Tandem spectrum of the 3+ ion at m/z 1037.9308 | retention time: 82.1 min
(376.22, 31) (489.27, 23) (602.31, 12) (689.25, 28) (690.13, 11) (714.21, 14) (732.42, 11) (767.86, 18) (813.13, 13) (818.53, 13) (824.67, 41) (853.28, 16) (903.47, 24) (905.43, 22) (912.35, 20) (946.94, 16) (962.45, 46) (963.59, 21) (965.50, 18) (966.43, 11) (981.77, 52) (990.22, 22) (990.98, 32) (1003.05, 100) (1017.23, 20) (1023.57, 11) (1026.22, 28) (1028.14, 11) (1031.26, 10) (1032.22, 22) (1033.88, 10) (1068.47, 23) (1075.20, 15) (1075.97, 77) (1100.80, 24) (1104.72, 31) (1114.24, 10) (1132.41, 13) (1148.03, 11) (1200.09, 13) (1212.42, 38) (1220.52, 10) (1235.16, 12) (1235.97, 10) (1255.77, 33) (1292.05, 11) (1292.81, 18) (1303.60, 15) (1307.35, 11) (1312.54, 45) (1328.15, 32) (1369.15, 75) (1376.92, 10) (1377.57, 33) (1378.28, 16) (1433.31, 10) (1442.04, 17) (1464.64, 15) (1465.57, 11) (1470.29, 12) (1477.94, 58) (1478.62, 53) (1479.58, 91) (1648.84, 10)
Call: [TMT6plex]-EVANAVVRPLGQALGTSSVAGSESLLK[TMT6plex]
Match probability: 0.99
PTMs: a TMT 6/10/11-plex tag on the N-terminus and a TMT 6/10/11-plex tag on K27; Elemental formula: C130[13C]8H237N35[15N]2O43; Precursor mass error: +0.0 ppm; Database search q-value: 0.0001; Protein match: Ral GTPase-activating protein subunit beta (Ralgapb, Q8BQZ4); Residues: 32-58; Protein's organism: Mus musculus; Measured neutral mass: 3110.771 Da; Order not shown by the fragments: P9-Q12, V19-A20
Peak labels:
376.22  y1 +K[TMT6plex]
489.27  y2 +L
602.31  y3 +L
689.25  y4 +S
818.53  y5 +E
905.43  y6 +S
962.45  y7 +G
1464.64  y13
1648.84  y15 +AL
1100.80  y20(2+)
1200.09  y22(2+) +VV
1235.16  y23(2+) +A
1292.05  y24(2+) +N
1328.15  y25(2+) +A
1377.57  y26(2+) +V
714.21  b5
912.35  b7 +VV
1068.47  b8 +R
732.42  b12(2+)
767.86  b13(2+) +A
853.28  b15(2+) +LG
903.47  b16(2+) +T
946.94  b17(2+) +S
990.98  b18(2+) +S
1075.97  b20(2+) +VA
1148.03  b22(2+) +GS
1212.42  b23(2+) +E
1255.77  b24(2+) +S
1312.54  b25(2+) +L
1369.15  b26(2+) +L
824.67  b14(2+) or y15(2+)
1303.60  b25-NH3(2+) or b25-H2O(2+)
690.13  y4 isotope
963.59  y7 isotope
1465.57  y13 isotope

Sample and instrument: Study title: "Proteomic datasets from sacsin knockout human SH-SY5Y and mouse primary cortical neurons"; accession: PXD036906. Derived from Mus musculus. The proteins underwent trypsin digestion. Fragmentation mode: CID. Low-resolution MS/MS; allow 0.5 m/z on fragment masses.